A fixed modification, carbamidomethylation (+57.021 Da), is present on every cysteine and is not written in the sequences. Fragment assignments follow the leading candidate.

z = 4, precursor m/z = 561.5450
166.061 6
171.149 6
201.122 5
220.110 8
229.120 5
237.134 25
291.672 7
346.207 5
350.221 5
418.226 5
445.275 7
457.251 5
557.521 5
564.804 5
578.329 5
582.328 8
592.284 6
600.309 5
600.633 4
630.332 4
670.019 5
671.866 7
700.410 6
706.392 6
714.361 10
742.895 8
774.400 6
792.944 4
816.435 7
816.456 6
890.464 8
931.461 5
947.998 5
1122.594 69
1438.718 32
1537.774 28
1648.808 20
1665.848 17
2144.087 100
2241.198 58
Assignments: 2144.087 is y19, 1438.718 is y13, 1537.774 is y14, 237.134 is b2, 1648.808 is y15-NH3, 1665.848 is y15, 714.361 is b13 2+, 582.328 is y5, 816.435 is y7, 445.275 is y4, 291.672 is y5 2+, 706.392 is b6, 931.461 is y8, 600.309 is b11 2+, 346.207 is y3, 350.221 is b3, 578.329 is b5, 229.120 is internal LD, 418.226 is y11 3+, 564.804 is b10 2+, 201.122 is internal LD-CO
Assignment: VHLDIQVGEHAIDYAHVAQK
How sure: very high, 99%
Theoretical neutral mass: 2242.1495 Da; Precursor error: +0.6 ppm; Share of listed intensity explained: 58%; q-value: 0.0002

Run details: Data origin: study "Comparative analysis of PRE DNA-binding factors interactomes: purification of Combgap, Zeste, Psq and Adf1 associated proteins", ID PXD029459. The sample was obtained from Drosophila melanogaster. Affinity purification coupled to mass spectrometry was used to identify proteins associated with four Polycomb Response Element DNA-binding factors (Combgap, Psq, Zeste and Adf1) in Drosophila. Nuclear extracts from S2 cells were immunoprecipitated with polyclonal antibodies against each factor or with non-immune rabbit IgG as a control, each in triplicate. Conditions of this sample: strain: S2 cells; material: nuclear extract; extract: immunoprecipitation eluate. The digest was prepared with trypsin. Which instrument? Orbitrap Fusion Lumos.